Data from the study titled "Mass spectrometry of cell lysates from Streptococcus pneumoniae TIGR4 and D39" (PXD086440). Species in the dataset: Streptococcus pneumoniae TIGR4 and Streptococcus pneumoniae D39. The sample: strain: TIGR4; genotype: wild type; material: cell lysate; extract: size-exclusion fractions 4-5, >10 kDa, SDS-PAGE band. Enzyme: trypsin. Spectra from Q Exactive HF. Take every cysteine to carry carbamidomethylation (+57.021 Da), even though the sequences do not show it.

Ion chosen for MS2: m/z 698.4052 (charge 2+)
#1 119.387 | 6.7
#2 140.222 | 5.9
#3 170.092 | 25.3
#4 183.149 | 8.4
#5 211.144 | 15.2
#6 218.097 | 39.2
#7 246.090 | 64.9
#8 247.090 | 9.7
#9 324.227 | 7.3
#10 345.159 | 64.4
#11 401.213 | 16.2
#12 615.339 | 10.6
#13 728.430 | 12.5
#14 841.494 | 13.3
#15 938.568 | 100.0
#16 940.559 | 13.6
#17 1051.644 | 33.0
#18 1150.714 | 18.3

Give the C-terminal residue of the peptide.
Arginine, written R.

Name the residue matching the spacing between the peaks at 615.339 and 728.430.
A residue mass of 113.084, that of leucine or isoleucine (L/I), matches the observed gap of 113.091.

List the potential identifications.
NMVLPLLTLPER [99%]

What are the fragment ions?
{"401.213": "y3 +PER", "615.339": "y5 +TL", "728.430": "y6 +L", "938.568": "y8 +PL", "1051.644": "y9 +L", "1150.714": "y10 +V", "246.090": "b2 +NM", "345.159": "b3 +V", "218.097": "a2", "183.149": "internal LP-CO", "211.144": "internal LP", "324.227": "internal LPL"}

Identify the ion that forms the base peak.
Identity of m/z 938.568: y8 - the last 8 residues (PLLTLPER), charge 1+.

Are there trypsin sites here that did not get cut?
No site was missed.

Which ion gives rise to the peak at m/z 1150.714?
The signal at m/z 1150.714 corresponds to y10, namely the last 10 residues (VLPLLTLPER), charge 1+.